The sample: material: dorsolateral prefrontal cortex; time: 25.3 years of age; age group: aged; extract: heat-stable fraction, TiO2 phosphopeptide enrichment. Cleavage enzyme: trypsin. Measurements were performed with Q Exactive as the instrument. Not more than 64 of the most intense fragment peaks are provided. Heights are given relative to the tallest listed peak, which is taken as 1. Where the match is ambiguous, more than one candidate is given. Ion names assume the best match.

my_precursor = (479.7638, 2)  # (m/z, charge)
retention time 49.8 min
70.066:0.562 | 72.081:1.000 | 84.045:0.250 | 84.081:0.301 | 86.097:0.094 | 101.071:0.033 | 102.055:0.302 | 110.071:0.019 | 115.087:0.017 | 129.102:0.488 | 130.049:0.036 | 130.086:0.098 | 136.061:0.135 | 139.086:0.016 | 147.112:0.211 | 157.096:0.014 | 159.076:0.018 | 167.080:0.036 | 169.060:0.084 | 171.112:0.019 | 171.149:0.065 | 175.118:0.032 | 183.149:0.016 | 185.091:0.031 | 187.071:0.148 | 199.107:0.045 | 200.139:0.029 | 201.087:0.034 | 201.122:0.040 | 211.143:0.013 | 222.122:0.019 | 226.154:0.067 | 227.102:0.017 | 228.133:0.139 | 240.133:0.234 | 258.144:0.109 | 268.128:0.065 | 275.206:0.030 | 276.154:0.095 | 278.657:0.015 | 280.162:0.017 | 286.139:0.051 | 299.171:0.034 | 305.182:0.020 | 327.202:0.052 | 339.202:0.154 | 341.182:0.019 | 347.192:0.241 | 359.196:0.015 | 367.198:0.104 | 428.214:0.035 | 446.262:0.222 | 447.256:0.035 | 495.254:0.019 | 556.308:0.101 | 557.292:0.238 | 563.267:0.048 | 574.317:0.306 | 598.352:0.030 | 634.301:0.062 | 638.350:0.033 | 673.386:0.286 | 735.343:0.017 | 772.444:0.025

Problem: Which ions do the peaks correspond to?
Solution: V immonium = 72.081 | y1-H2O = 129.102 | y5 = 574.317 | a1 = 102.055 | K-NH3 immonium = 84.081 | y6 = 673.386 | E-H2O immonium = 84.045 | y3 = 347.192 | y5-NH3 = 557.292 | y4 = 446.262 | y1 = 147.112 | b2 = 187.071 | VQ internal = 228.133 | a3 = 258.144 | b4-H2O = 367.198 | y5-H2O = 556.308 | y1-NH3 = 130.086 | y2 = 276.154 | b2-H2O = 169.060 | b3-H2O = 268.128 | VVQ internal = 327.202 | b3 = 286.139 | QVAE internal = 428.214 | AE internal = 201.087 | QVA internal = 299.171 | Q immonium = 101.071 | VQ-CO internal = 200.139 | b5-H2O = 495.254 | VA internal = 171.112 | a2 = 159.076 | y5-H2O++ = 278.657 | GV internal = 157.096

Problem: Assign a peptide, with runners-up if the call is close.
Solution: EGVVQVAEK
Est. probability: 0.99